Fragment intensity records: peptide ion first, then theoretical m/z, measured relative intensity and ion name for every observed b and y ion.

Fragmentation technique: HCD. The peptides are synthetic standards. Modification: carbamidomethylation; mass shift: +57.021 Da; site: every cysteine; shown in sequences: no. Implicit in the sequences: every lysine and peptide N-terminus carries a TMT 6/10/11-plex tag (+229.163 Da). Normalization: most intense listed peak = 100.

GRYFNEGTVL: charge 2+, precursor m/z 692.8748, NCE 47
132.10 33 y1
231.17 44 y2
287.19 25 b1
434.24 64 b5++
443.29 44 b2
498.76 97 b6++
527.27 100 b7++
606.36 14 b3
753.42 31 b4
867.47 31 b5
996.51 19 b6
1053.53 22 b7

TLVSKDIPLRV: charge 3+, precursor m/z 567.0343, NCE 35
274.19 1 y2
331.22 5 b1
444.30 4 b2
484.32 7 y4
494.33 3 b5++
543.37 4 b3
551.85 100 b6++
578.87 5 y8++
597.41 33 y5
608.39 25 b7++
628.40 3 y9++
656.92 2 b8++
684.94 4 y10++
712.44 1 y6
713.46 7 b9++

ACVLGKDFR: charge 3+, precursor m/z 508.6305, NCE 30
175.12 3 y1
301.21 1 b1
322.19 55 y2
461.24 2 b2
544.34 2 b6++
560.31 3 b3
601.85 100 b7++
612.34 1 y8++
675.39 4 b8++

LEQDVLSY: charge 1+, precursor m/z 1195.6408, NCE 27
343.25 10 b1
472.30 19 b2
600.36 16 b3
715.38 100 b4
814.45 84 b5
927.53 97 b6
1014.57 50 b7

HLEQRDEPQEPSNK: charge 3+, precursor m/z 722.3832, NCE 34
337.71 21 y4++
367.23 32 b1
376.28 13 y1
402.23 2 y5++
447.26 7 b5++
480.31 11 b2
490.32 8 y2
504.77 54 b6++
514.78 14 y7++
569.30 76 b7++
577.35 10 y3
609.36 30 b3
617.82 5 b8++
674.40 100 y4
681.85 17 b9++
714.87 5 y10++
737.41 3 b4
746.37 70 b10++
778.90 33 y11++
794.90 4 b11++
803.45 11 y5
843.42 11 y12++
895.44 4 b13++
899.96 21 y13++
1008.54 4 b6
1028.56 24 y7
1137.58 4 b7
1157.60 5 y8
1491.74 2 b10

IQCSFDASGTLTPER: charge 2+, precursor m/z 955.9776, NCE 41
175.12 99 y1
304.16 3 y2
343.25 84 b1
401.21 52 y3
471.31 55 b2
502.26 15 y4
615.35 10 y5
631.34 27 b3
716.39 5 y6
718.38 33 b4
773.42 10 y7
860.45 12 y8
865.44 14 b5
931.48 100 y9
980.47 80 b6
1046.51 11 y10
1051.51 19 b7
1138.54 13 b8
1193.58 7 y11
1195.56 12 b9
1280.61 10 y12
1296.61 11 b10
1409.69 3 b11
1440.64 8 y13
1568.70 7 y14
1736.84 2 b14

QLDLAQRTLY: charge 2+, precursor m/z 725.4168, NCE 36
182.08 4 y1
295.17 5 y2
358.23 41 b1
471.31 15 b2
527.81 27 b7++
552.31 10 y4
578.34 13 b8++
586.34 100 b3
634.88 17 b9++
680.37 8 y5
699.42 47 b4
751.41 14 y6
770.46 52 b5
864.49 99 y7
898.52 23 b6
979.52 24 y8
1092.60 35 y9

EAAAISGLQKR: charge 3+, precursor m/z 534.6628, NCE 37
175.12 100 y1
359.21 16 b1
415.77 4 y5++
430.25 10 b2
459.29 3 y6++
501.29 26 b3
515.83 3 y7++
551.35 5 y8++
572.32 63 b4
586.87 10 y9++
622.39 30 y10++
685.41 17 b5
714.43 25 b10++
772.44 9 b6
829.46 24 b7
830.54 3 y5
917.57 18 y6
942.55 5 b8
1030.66 8 y7
1070.60 5 b9
1101.69 8 y8